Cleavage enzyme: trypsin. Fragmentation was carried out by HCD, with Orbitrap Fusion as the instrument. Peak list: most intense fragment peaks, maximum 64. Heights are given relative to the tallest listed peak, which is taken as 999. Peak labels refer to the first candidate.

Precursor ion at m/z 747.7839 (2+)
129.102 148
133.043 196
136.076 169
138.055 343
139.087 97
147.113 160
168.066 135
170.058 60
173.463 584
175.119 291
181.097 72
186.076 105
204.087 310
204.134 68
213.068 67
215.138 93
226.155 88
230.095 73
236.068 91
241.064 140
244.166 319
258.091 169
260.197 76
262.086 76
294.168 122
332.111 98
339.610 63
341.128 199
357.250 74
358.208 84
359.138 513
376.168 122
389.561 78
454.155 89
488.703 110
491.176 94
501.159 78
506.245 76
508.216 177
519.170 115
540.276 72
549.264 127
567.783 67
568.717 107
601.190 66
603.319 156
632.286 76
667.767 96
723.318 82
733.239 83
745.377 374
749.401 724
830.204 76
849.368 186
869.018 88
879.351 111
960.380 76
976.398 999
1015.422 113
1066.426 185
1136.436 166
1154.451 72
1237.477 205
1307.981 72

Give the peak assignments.
129.102: y1-H2O, 133.043: a1, 147.113: y1, 226.155: y2-H2O, 230.095: a2, 244.166: y2, 258.091: b2, 341.128: b3-H2O, 358.208: y3, 359.138: b3, 488.703: y8++, 491.176: a4, 501.159: b4-H2O, 519.170: b4, 568.717: y9++, 632.286: y5, 667.767: y11++, 733.239: internal PSC[+57.0215]NC[+57.0215]N, 879.351: y7, 976.398: y8, 1136.436: y9, 1237.477: y10

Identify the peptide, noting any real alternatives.
1) C[+57.0215]PTC[+57.0215]PSC[+57.0215]NC[+57.0215]NPK 99%

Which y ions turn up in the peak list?
y1, y2, y3, y5, y7, y8, y9, y10 and y11.